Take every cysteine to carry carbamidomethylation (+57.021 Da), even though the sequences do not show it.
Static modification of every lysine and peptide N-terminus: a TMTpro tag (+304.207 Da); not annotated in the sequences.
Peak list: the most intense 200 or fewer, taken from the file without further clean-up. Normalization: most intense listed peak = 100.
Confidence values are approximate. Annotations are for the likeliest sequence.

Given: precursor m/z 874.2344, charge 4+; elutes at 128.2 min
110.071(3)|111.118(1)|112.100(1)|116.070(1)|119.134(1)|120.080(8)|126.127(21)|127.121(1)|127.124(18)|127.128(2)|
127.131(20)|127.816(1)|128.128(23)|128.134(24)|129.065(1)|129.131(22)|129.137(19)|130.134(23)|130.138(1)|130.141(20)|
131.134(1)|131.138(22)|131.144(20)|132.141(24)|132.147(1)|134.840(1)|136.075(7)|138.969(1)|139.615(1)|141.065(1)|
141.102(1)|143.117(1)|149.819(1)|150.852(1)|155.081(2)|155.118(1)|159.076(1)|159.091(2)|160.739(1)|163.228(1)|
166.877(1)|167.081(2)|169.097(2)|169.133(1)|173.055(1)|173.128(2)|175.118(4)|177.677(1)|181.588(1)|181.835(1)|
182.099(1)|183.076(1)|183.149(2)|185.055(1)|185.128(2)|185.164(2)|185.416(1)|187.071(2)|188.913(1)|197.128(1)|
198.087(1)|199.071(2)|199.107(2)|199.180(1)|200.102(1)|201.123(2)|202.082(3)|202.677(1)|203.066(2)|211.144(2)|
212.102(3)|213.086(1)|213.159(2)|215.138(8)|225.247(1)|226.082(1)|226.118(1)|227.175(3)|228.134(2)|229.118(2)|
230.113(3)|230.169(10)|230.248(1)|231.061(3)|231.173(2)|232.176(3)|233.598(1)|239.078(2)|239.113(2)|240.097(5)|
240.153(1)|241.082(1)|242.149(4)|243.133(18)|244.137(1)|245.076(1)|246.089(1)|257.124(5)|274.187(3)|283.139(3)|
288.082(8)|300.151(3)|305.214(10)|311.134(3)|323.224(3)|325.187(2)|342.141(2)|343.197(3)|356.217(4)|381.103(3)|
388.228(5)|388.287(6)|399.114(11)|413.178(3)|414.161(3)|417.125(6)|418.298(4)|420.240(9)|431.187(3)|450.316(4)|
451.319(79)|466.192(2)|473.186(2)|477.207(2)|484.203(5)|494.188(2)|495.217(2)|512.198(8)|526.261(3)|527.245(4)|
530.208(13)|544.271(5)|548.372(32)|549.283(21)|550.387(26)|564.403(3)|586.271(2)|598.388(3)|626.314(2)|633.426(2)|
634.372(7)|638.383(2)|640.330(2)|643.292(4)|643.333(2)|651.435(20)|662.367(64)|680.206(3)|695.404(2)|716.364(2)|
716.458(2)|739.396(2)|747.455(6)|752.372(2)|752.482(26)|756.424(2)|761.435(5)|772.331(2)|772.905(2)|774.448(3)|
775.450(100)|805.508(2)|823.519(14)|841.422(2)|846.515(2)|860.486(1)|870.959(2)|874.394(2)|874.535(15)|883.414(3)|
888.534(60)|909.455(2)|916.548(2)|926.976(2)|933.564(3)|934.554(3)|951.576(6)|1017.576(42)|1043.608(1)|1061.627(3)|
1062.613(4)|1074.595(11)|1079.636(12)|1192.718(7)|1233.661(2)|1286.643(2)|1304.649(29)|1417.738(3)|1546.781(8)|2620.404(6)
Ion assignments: 451.319 -> y1 +K, 550.387 -> y2 +V, 651.435 -> y3 +T, 752.482 -> y4 +T, 823.519 -> y5 +A, 951.576 -> y6 +Q, 1079.636 -> y7 +Q, 1192.718 -> y8 +I, 420.240 -> b1 +D, 549.283 -> b2 +E, 662.367 -> b3 +L, 775.450 -> b4 +I, 888.534 -> b5 +L, 1017.576 -> b6 +E, 1074.595 -> b7 +G, 1304.649 -> b9 +N[+0.9840]D, 1417.738 -> b10 +I, 1546.781 -> b11 +E, 633.426 -> y3-H2O, 805.508 -> y5-H2O, 933.564 -> y6-H2O, 934.554 -> y6-NH3, 1061.627 -> y7-H2O, 1062.613 -> y7-NH3, 1286.643 -> b9-H2O, 634.372 -> a3, 747.455 -> a4, 141.065 -> internal-SA-H2O, 159.076 -> internal-SA, 173.055 -> internal-GN[+0.9840], 173.128 -> internal-TV-CO, 185.128 -> internal-AL, 185.164 -> internal-LV-CO, 187.071 -> internal-EG, 199.180 -> internal-LI-CO, 200.102 -> internal-QA, 201.123 -> internal-TV, 202.082 -> internal-SN, 203.066 -> internal-N[+0.9840]D-CO, 212.102 -> internal-SAA-H2O, 213.159 -> internal-LV, 215.138 -> internal-EL-CO, 227.175 -> internal-LI, 229.118 -> internal-DI, 230.113 -> internal-SAA, 231.061 -> internal-N[+0.9840]D, 242.149 -> internal-IQ, 243.133 -> internal-EL, 257.124 -> internal-QQ, 288.082 -> internal-GN[+0.9840]D, 343.197 -> internal-SAAL, 356.217 -> internal-ELI, 417.125 -> internal-EGN[+0.9840]D, 473.186 -> internal-N[+0.9840]DIE, 305.214 -> tag ion, 126.127 -> reporter ion, 127.121 -> reporter ion, 127.124 -> reporter ion, 127.128 -> reporter ion, 127.131 -> reporter ion, 128.128 -> reporter ion, 128.134 -> reporter ion, 129.131 -> reporter ion, 129.137 -> reporter ion, 130.134 -> reporter ion, 130.138 -> reporter ion, 130.141 -> reporter ion, 131.134 -> reporter ion, 131.138 -> reporter ion, 131.144 -> reporter ion, 132.141 -> reporter ion, 132.147 -> reporter ion, 244.137 -> internal-EL isotope
Best candidate: DELILEGN[+0.9840]DIELVSNSAALIQQATTVK [95%]
Mods: deamidation on N8
Bond coverage: 18 of 26
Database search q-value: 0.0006
Precursor neutral mass: 3492.908 Da
Residues the ladder does not order: N8-D9, L12-L19

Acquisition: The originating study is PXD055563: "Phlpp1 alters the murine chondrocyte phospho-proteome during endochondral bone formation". Species sampled: Mus musculus. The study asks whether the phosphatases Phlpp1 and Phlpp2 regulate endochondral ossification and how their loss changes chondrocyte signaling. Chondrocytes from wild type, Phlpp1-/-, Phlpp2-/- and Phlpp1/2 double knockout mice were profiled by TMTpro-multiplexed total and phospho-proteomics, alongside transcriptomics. The sample was digested using trypsin. Spectra from Orbitrap Fusion Lumos.